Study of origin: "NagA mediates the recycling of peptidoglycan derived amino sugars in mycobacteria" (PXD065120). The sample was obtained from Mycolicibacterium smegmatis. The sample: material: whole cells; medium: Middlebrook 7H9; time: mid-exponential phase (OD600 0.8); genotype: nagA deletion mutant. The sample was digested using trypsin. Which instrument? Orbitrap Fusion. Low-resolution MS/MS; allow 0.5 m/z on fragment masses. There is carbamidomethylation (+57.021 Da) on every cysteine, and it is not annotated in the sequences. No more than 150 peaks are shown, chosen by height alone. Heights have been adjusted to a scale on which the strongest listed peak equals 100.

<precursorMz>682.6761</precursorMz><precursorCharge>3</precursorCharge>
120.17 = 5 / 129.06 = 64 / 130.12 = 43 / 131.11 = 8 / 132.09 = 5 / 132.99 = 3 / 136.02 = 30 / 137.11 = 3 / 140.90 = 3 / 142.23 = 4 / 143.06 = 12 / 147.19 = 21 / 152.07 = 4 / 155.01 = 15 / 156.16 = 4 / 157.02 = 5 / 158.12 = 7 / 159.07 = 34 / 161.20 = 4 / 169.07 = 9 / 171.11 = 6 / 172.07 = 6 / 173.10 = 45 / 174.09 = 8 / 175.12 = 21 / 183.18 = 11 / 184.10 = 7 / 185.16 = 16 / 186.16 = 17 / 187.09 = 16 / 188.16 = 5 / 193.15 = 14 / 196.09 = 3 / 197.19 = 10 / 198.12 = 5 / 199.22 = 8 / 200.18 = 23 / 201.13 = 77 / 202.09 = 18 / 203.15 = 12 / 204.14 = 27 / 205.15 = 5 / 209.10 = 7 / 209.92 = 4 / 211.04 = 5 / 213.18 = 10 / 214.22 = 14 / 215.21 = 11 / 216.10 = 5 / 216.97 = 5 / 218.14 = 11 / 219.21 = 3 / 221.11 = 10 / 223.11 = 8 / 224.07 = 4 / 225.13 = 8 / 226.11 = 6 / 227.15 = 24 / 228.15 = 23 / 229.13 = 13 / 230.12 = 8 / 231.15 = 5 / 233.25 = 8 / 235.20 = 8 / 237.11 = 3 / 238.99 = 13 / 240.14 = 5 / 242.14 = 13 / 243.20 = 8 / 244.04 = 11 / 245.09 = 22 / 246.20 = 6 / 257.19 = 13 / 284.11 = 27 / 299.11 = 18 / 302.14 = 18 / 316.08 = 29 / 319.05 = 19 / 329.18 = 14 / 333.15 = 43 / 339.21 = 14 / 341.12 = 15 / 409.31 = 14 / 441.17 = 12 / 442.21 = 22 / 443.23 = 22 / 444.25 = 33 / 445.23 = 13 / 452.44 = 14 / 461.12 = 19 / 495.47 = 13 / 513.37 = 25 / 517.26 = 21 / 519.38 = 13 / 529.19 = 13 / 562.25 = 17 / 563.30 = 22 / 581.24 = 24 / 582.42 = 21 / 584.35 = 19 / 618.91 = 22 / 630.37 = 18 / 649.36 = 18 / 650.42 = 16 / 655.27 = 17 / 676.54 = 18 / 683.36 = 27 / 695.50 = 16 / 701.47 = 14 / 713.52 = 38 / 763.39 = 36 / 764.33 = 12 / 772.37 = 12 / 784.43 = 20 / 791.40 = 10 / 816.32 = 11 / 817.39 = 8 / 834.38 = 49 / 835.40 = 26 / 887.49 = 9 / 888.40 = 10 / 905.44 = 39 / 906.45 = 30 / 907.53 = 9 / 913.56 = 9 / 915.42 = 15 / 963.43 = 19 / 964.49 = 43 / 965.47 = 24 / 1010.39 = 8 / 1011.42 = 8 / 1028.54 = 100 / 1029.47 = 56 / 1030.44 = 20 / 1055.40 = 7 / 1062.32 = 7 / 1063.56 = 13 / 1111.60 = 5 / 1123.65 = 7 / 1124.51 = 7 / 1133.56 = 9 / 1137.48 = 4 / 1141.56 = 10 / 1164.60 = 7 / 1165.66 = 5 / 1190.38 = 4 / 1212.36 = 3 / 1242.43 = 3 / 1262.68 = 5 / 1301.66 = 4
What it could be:
1. KEALAAEAEDIAANSTQWK | 99%
Mods: none
Calculated mass: 2045.0065 Da
Backbone bonds with an ion: 16 of 18
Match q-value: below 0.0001
From protein: Uncharacterized protein MSMEG_2731/MSMEI_2664 (MSMEG_2731, A0QVX6)
Residues: 178-196
Observed mass: 2045.006 Da
Order taken from the database: K1-A3
Labelled peaks: 147.19 [y1]; 333.15 [y2]; 461.12 [y3]; 562.25 [y4]; 649.36 [y5]; 763.39 [y6]; 834.38 [y7]; 905.44 [y8]; 1133.56 [y10]; 1262.68 [y11]; 329.18 [b3]; 442.21 [b4]; 513.37 [b5]; 257.19 [b5 2+]; 584.35 [b6]; 713.52 [b7]; 784.43 [b8]; 913.56 [b9]; 1028.54 [b10]; 1141.56 [b11]; 129.06 [y1-H2O]; 444.25 [y3-NH3]; 887.49 [y8-H2O]; 888.40 [y8-NH3]; 159.07 [immonium W]; 445.23 [y3-NH3 iso1]; 764.33 [y6 iso1]; 835.40 [y7 iso1]; 1029.47 [b10 iso1]